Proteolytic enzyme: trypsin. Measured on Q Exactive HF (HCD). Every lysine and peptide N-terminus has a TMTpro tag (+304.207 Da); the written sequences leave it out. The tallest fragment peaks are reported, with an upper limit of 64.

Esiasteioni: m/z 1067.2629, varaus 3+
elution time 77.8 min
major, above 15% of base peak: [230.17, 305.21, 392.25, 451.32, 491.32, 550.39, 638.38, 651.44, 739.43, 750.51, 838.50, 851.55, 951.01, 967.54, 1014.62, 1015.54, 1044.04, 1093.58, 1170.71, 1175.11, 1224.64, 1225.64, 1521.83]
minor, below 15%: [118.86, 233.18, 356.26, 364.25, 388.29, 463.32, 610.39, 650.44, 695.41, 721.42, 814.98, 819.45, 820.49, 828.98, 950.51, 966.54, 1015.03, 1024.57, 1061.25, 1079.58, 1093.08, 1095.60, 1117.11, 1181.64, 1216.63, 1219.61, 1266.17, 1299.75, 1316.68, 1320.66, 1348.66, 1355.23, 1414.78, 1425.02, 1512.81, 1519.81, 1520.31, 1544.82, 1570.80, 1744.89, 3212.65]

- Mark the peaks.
  451.32: y1 +K; 550.39: y2 +V; 651.44: y3 +T; 750.51: y4 +V; 851.55: y5 +T; 1014.62: y6 +Y; 1170.71: y8 +GV; 1299.75: y9 +E; 1414.78: y10 +D; 1117.11: y15^2+; 1181.64: y16^2+ +E; 1355.23: y19^2+ +FTV; 392.25: b1 +S; 491.32: b2 +V; 638.38: b3 +F; 739.43: b4 +T; 838.50: b5 +V; 967.54: b6 +E; 1024.57: b7 +G; 1095.60: b8 +A; 1224.64: b9 +E; 828.98: b10^2+ +K; 951.01: b12^2+ +ED; 1015.54: b13^2+ +E; 1044.04: b14^2+ +G; 1093.58: b15^2+ +V; 1175.11: b16^2+ +Y; 1225.64: b17^2+ +T; 721.42: b4-H2O; 820.49: b5-H2O; 1216.63: b17-H2O^2+; 1266.17: b18-H2O^2+; 1316.68: b19-H2O^2+; 364.25: a1; 463.32: a2; 610.39: a3; 1061.25: precursor-H2O^3+; 305.21: whole tag

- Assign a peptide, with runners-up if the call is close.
  SVFTVEGAEKEDEGVYTVTVK (0.99)

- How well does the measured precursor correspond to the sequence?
  The m/z calculates to 1067.2567, so the error is +5.8 ppm.

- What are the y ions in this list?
  y1, y2, y3, y4, y5, y6, y8, y9, y10, y15, y16 and y19.

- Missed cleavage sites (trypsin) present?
  Cleavage was missed after K10, for a total of 1.

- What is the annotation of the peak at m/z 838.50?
  You are looking at b5 at m/z 838.50, which corresponds to the first 5 residues (SVFTV), charge 1+.